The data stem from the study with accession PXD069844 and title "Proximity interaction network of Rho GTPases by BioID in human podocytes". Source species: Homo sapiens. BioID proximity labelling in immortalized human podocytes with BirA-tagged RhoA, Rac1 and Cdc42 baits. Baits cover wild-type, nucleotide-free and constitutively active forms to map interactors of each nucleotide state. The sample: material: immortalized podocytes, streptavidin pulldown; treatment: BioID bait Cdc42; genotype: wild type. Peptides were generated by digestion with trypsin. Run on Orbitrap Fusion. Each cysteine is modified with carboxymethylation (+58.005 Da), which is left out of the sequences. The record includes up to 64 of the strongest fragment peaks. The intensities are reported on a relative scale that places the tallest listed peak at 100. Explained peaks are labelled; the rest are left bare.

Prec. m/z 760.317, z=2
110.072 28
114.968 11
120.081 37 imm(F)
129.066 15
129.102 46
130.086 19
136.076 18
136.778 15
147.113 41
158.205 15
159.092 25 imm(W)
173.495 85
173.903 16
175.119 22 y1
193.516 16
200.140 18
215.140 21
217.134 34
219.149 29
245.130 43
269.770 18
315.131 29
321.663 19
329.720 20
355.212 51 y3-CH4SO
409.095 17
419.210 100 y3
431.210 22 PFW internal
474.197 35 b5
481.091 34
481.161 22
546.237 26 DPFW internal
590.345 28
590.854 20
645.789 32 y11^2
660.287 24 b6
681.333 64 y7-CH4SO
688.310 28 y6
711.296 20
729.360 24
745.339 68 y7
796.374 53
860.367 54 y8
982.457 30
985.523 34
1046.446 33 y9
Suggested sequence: GGDPFWDGPGDPM[+15.9949]R [99%]
Theoretical neutral mass: 1518.6198 Da
Bonds covered: 7 of 13
Taxon: Homo sapiens
Precursor neutral mass: 1518.619 Da